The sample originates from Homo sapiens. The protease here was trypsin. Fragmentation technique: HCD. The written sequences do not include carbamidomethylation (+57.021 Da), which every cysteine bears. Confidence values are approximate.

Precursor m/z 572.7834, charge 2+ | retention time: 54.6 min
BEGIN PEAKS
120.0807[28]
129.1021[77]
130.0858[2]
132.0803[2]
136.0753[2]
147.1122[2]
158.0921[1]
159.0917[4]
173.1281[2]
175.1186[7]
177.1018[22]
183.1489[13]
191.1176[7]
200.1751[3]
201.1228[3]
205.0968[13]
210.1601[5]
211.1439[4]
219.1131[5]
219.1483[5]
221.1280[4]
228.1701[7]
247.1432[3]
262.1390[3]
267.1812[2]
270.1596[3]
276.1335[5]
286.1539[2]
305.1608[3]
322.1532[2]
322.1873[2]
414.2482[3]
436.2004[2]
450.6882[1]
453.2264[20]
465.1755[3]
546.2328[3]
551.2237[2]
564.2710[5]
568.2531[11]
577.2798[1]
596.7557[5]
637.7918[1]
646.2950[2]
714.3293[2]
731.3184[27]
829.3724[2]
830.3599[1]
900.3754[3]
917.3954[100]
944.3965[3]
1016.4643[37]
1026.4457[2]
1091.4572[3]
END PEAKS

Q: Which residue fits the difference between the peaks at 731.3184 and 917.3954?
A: They sit 186.0770 apart, and that matches tryptophan (W) (residue mass 186.0793).

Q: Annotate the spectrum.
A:
175.1186 y1
322.1873 y2
453.2264 y3
568.2531 y4
731.3184 y5
917.3954 y6
1016.4643 y7
228.1701 b2
414.2482 b3
158.0921 y1-NH3
305.1608 y2-NH3
436.2004 y3-NH3
551.2237 y4-NH3
900.3754 y6-NH3
450.6882 y6-NH3^2
210.1601 b2-H2O
211.1439 b2-NH3
200.1751 a2
564.2710 precursor-NH3^2
286.1539 VW internal
465.1755 WYD internal
120.0807 F immonium
136.0753 Y immonium
159.0917 W immonium

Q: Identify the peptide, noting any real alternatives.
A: KVWYDMFR
Match probability: 0.99

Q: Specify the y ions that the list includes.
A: y1, y2, y3, y4, y5, y6 and y7.

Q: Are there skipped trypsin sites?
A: 1, namely after K1.